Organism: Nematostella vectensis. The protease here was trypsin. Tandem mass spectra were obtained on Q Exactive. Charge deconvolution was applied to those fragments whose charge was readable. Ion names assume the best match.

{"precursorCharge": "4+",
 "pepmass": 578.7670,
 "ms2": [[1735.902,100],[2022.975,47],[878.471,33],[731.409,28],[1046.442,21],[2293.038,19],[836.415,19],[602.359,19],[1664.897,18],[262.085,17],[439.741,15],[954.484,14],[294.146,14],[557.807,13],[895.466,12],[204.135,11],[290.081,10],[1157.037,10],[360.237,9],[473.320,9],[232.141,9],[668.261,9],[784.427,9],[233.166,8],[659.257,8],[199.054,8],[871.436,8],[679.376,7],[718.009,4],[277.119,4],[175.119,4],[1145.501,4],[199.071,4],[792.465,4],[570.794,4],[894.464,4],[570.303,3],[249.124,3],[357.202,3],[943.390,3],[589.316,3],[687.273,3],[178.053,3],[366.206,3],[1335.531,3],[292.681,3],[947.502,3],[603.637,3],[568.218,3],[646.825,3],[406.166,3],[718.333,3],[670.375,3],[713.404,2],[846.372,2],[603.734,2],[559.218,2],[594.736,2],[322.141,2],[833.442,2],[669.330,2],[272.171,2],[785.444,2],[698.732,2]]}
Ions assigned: 175.119 y1; 232.141 y2; 249.124 int(FE-CO); 262.085 a2; 277.119 int(FE); 290.081 b2; 292.681 y5-H2O++; 357.202 y6-H2O++; 360.237 y3; 366.206 y6++; 439.741 y7++; 473.320 y4; 559.218 b9-H2O++; 568.218 b9++; 589.316 y10++; 594.736 b10-H2O++; 602.359 y5; 603.734 b10++; 646.825 y11++; 659.257 b11-H2O++; 668.261 b11++; 713.404 y6-H2O; 718.009 y18+++; 731.409 y6; 878.471 y7; 1335.531 b11; 2022.975 y17
Call: C[+57.0215]ETNTREEDAEVFEELKGR
Posterior probability: 99%
PTMs: carbamidomethylation on C1; Formula: C94H150N28O38S; Calculated monoisotopic mass: 2311.0387 Da; Explained intensity: 42%; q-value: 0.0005; From protein: ADF-H domain-containing protein (NEMVEDRAFT_v1g204136, A7RYT0)